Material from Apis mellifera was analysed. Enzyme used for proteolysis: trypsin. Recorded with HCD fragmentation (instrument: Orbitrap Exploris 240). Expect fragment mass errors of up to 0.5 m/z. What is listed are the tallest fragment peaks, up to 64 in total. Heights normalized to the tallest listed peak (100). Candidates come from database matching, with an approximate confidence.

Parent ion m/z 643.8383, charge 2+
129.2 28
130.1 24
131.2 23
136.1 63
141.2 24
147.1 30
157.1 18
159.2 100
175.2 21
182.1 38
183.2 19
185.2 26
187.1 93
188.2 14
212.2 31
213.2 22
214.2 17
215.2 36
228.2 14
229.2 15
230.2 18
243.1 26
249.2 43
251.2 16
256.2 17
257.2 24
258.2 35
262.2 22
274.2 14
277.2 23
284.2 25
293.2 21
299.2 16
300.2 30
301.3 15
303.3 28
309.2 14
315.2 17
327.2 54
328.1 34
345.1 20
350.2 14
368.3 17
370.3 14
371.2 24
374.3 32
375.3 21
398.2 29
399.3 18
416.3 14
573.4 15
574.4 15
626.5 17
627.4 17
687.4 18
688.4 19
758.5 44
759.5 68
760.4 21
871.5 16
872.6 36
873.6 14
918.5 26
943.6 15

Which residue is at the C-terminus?
K = lysine.

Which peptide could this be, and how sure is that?
ADASAIANAQAGVK 99%

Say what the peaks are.
- 147.1: y(1)
- 303.3: y(3)
- 374.3: y(4)
- 573.4: y(6)
- 687.4: y(7)
- 758.5: y(8)
- 871.5: y(9)
- 187.1: b(2)
- 258.2: b(3)
- 345.1: b(4)
- 416.3: b(5)
- 129.2: y(1)-18
- 327.2: b(4)-18
- 398.2: b(5)-18
- 159.2: a(2)
- 230.2: a(3)

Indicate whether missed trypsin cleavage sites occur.
Missed cleavages: none.

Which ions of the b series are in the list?
b2, b3, b4 and b5.